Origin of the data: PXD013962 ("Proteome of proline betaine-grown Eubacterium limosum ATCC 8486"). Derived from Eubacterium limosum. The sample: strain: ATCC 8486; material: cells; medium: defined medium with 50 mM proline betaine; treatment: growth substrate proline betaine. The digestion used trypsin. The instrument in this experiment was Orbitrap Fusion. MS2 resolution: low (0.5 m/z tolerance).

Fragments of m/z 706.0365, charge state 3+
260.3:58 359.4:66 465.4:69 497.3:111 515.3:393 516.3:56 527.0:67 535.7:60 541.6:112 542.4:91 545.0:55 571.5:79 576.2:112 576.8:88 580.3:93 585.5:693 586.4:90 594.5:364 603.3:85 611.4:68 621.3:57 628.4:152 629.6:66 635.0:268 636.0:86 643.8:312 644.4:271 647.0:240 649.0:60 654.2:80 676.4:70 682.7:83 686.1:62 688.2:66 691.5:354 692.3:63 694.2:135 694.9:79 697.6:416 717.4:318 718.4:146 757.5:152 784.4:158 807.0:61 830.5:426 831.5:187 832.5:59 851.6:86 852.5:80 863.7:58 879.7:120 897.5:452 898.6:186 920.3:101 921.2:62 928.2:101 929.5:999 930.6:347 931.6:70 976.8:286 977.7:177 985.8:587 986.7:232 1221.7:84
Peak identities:
y_2: 260.3
y_5: 603.3
y_6: 717.4
y_7: 830.5
y_8: 929.5
y_8++: 465.4
b_11++: 545.0
b_12++: 594.5
b_13++: 643.8
b_15++: 757.5
b_17++: 879.7
b_19++: 985.8
y_12-H2O++: 628.4
b_11-H2O++: 535.7
b_13-H2O++: 635.0
b_14-H2O++: 691.5
b_19-H2O++: 976.8
y_6 isotope: 718.4
y_7 isotope: 831.5
y_8 isotope: 930.6
Plausible peptides:
* TVHGAETFASSVVINDEVIK (high, 90%)
PTMs: none
Molecular formula: C93H150N24O32
Precursor mass error: +1.4 ppm
Cleavages seen: 8 of 19
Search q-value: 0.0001
From protein: Acetate kinase (ackA, A0AAC9QVB0)
Protein positions: 92-111
Taxon: Eubacterium limosum
Neutral mass: 2115.088 Da